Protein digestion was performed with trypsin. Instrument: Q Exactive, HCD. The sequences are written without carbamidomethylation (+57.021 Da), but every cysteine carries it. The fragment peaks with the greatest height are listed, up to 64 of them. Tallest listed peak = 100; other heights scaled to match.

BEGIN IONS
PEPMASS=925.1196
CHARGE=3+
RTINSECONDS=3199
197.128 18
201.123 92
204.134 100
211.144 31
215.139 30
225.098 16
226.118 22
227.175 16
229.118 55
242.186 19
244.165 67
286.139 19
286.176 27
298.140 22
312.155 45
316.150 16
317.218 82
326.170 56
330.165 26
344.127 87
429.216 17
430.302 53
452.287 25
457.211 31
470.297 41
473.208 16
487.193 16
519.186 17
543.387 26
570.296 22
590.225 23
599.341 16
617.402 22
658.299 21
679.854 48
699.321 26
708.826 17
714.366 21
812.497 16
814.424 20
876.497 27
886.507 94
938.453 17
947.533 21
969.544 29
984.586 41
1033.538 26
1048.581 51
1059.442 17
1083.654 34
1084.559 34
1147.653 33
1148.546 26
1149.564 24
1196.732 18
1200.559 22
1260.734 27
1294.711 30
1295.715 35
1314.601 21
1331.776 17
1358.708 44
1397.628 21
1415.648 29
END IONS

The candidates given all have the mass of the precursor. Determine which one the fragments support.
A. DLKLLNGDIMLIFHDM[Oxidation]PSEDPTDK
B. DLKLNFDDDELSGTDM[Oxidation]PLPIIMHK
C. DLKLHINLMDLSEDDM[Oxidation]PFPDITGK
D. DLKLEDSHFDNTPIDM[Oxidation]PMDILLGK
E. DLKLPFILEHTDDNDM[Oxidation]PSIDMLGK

D, DLKLEDSHFDNTPIDM[Oxidation]PMDILLGK. Match counts for b and y ions: 2 for A, 2 for B, 3 for C, 16 for D and 4 for E.

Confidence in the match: 0.99
Peak labels: 204.134 y2, 886.507 y8, 201.123 a2, 344.127 PMD internal, 317.218 y3, 326.170 PID internal, 229.118 b2, 430.302 y4, 679.854 y12++, 1358.708 y12, 470.297 b4, 1295.715 y12-CH4SO 13C, 457.211 PMDI internal, 211.144 PI internal, 1294.711 y12-CH4SO, 969.544 y9-CH4SO, 1415.648 b12, 543.387 y5, 1033.538 y9, 699.321 b12-H2O++, 452.287 b4-H2O, 570.296 PMDIL internal, 1200.559 b10, 714.366 b6, 1314.601 b11, 1397.628 b12-H2O, 242.186 LK internal, 938.453 b8, 599.341 b5, 227.175 IL internal, 487.193 DSHF internal, 473.208 PIDM[Oxidation] internal, 225.098 SH internal